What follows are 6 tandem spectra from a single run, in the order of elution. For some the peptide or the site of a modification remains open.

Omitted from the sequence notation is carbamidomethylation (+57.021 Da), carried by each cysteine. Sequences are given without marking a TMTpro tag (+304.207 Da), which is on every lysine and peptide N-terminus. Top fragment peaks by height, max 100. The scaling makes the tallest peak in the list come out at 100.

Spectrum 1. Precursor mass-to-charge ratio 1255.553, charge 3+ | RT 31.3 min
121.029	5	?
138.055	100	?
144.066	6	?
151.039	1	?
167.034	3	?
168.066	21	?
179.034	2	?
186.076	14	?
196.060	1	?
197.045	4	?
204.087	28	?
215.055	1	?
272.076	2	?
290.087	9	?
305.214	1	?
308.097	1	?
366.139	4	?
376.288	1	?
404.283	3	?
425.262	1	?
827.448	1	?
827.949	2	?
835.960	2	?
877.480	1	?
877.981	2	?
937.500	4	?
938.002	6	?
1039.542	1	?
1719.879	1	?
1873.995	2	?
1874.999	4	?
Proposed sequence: unidentified

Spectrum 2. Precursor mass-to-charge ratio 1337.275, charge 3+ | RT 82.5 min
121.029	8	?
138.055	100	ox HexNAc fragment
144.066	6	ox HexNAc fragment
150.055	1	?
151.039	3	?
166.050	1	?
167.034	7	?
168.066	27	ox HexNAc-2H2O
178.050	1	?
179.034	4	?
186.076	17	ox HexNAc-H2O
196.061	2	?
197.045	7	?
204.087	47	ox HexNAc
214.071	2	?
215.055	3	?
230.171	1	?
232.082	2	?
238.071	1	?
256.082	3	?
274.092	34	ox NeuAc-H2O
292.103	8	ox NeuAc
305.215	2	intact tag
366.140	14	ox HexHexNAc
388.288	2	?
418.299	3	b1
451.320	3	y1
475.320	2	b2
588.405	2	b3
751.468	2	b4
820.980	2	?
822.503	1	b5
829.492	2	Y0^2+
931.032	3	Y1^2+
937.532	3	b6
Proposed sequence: LGIYADVGNK plus an N-glycan near 2352 Da; its composition is open
Conf.: 0.90

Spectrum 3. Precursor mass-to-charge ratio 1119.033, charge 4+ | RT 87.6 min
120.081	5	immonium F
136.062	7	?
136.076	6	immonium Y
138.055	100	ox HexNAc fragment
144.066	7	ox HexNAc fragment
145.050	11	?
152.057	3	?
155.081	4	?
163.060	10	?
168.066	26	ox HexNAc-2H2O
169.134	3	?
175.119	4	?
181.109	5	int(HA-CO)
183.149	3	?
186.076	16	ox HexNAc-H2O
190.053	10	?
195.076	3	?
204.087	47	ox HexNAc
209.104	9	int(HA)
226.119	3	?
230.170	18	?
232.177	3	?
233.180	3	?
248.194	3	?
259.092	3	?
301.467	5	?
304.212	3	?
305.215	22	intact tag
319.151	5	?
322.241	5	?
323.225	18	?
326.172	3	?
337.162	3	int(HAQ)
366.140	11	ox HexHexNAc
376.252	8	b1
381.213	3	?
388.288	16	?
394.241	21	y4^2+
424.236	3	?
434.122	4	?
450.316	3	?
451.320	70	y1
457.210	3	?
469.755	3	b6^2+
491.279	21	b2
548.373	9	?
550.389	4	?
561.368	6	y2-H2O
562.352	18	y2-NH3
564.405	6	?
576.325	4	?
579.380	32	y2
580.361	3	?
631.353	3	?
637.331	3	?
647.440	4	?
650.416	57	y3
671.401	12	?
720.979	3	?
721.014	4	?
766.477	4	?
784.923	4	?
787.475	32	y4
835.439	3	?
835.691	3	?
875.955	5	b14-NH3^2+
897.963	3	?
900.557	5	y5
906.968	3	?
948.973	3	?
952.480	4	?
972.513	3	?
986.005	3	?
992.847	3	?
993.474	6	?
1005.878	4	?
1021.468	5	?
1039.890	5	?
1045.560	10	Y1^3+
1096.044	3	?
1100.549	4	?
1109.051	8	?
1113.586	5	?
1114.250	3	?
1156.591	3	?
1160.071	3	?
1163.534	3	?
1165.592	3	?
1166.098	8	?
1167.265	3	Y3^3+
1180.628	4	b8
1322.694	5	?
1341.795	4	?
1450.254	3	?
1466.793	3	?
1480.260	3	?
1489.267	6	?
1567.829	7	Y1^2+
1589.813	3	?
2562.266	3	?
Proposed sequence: ADGSFRLEN(HexNAc2Hex7)ITTGTYTIHAQK with an M+1 precursor
Conf.: 0.90

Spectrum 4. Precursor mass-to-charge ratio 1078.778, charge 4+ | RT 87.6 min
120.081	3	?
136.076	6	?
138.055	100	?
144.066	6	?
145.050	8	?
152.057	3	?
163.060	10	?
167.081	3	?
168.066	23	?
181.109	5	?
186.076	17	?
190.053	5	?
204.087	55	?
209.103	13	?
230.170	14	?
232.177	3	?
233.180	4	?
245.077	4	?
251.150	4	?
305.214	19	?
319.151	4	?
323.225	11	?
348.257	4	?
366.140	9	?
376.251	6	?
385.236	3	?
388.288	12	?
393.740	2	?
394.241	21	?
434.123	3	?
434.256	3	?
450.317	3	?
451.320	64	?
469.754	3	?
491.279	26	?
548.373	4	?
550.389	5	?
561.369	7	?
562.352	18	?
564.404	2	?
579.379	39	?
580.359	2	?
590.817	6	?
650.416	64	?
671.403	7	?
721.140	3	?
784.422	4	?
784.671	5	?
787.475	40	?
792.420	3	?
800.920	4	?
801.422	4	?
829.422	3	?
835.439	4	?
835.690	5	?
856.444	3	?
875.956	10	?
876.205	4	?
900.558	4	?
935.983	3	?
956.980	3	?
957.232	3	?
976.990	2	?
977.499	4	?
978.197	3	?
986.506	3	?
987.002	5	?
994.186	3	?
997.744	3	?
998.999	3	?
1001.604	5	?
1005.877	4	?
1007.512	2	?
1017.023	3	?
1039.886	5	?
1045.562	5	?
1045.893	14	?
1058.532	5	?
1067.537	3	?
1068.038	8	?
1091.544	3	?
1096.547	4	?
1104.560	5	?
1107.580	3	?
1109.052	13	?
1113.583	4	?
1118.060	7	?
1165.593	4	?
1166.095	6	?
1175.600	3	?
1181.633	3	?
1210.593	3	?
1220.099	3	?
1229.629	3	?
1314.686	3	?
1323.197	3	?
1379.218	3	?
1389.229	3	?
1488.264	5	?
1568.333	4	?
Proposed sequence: no peptide assigned

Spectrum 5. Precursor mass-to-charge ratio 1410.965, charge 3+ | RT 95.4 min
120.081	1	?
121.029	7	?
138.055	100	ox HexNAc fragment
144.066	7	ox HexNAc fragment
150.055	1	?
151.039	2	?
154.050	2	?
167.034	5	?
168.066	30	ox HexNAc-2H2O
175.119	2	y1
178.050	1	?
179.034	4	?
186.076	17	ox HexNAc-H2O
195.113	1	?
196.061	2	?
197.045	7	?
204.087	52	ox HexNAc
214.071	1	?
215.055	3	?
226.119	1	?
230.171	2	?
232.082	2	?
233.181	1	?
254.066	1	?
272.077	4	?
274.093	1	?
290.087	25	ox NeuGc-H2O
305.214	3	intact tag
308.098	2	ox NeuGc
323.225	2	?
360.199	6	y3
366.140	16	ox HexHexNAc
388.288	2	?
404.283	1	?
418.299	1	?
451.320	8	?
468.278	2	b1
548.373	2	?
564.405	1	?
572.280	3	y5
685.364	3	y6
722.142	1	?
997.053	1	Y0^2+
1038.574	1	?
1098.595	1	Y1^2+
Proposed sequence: YTGN(HexNAc4Hex5NeuGc2)ASALLILPDQGR with an M+1 precursor
Conf.: 0.90

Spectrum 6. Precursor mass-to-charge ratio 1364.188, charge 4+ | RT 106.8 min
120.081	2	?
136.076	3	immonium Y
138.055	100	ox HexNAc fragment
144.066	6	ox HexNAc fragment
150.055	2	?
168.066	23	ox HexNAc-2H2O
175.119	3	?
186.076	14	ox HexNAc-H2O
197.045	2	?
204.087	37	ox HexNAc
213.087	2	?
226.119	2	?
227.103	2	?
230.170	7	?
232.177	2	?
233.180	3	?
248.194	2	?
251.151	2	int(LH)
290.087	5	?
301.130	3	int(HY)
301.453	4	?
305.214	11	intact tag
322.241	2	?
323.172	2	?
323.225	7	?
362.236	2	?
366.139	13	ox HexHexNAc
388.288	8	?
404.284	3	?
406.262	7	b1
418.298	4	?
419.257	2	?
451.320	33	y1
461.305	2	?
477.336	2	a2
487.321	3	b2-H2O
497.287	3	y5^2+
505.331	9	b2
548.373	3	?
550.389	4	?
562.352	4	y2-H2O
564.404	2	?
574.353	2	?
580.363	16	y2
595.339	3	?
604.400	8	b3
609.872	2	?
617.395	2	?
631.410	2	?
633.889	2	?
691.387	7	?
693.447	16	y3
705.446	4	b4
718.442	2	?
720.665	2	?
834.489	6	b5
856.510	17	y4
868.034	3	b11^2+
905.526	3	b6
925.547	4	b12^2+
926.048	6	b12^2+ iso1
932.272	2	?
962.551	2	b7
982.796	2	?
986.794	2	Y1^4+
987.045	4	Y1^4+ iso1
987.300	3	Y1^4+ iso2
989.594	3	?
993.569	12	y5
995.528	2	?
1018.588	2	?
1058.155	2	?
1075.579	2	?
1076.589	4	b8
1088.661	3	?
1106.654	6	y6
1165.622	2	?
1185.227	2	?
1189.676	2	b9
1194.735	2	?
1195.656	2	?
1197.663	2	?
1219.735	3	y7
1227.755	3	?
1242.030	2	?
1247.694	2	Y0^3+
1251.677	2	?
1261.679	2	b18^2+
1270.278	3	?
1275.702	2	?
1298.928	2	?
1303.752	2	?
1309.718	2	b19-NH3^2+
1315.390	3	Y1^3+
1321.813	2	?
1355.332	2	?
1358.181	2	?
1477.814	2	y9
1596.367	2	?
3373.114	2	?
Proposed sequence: TVVTEAGNLLKDNATQEEILHYLEK plus an N-glycan near 1712 Da; its composition is open, taking the precursor as the M+1 isotope peak
Conf.: 0.90

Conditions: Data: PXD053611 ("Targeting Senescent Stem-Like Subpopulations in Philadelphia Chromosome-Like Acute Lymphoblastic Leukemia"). The sample material stems from Mus musculus. The study looks for mechanisms of therapeutic escape in CRLF2-rearranged Ph-like acute lymphoblastic leukemia patient-derived xenografts treated in vivo with the JAK inhibitor ruxolitinib. Leukemia cells harvested at five treatment timepoints from two xenograft models were combined in one TMT16 phosphoproteomics pool. The pool was fractionated, and each run is one fraction. Cleaved with trypsin. Setup: Q Exactive HF, HCD.